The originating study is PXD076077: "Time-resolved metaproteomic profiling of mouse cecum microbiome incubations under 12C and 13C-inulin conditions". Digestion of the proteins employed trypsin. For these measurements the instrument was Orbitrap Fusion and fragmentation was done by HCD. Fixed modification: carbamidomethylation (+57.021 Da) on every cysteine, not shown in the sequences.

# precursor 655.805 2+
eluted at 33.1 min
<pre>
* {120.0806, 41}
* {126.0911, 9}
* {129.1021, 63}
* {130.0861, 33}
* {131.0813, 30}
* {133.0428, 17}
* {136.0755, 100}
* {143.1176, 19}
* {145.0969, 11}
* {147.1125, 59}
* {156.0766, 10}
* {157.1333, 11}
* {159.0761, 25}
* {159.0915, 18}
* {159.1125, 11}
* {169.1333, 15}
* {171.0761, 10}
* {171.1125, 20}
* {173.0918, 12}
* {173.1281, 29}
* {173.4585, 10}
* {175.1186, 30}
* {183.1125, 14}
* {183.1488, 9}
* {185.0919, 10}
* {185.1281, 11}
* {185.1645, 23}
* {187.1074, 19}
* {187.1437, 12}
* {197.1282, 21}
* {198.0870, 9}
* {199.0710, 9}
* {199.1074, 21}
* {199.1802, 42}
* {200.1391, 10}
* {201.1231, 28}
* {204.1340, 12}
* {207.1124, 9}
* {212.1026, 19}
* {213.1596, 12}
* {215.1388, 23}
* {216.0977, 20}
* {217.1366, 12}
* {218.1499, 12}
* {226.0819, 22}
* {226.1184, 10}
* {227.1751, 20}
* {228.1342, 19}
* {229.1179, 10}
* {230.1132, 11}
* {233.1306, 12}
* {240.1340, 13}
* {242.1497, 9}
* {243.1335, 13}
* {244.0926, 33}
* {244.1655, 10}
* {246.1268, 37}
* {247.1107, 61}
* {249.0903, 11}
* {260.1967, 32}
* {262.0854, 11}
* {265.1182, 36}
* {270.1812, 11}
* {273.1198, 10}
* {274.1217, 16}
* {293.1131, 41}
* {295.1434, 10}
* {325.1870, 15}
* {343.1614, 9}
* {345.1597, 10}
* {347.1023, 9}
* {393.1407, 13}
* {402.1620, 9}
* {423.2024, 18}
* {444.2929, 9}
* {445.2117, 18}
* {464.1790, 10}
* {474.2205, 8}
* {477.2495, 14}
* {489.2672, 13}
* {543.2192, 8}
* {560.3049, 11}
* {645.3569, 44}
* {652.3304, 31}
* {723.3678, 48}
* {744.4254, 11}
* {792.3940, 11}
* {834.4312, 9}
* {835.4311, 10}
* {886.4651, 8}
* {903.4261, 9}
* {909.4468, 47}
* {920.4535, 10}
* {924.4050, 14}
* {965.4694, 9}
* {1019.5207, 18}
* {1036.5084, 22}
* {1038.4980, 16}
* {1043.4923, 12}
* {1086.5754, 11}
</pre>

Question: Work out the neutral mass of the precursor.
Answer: Result 1309.595 Da; calc: (m/z − 1.00728) × 2.

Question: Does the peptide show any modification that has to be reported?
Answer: No reportable modification.

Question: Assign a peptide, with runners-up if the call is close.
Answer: SANEWAYNDIK (very high)

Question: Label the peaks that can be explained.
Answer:
129.10,y1-H2O+
130.09,y1-NH3+
131.08,a2+
136.08,Imm-Y
147.11,y1+
159.08,b2+
159.09,Imm-W
260.20,y2+
273.12,b3+
343.16,NDI internal
393.14,YND internal
402.16,b4+
464.18,AYND internal
489.27,y4+
652.33,y5+
723.37,y6+
909.45,y7+
1038.50,y8+

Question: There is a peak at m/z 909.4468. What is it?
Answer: That's y7+ at m/z 909.4468, in other words the last 7 residues (WAYNDIK), charge 1+.

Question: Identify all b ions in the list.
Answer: b2, b3 and b4.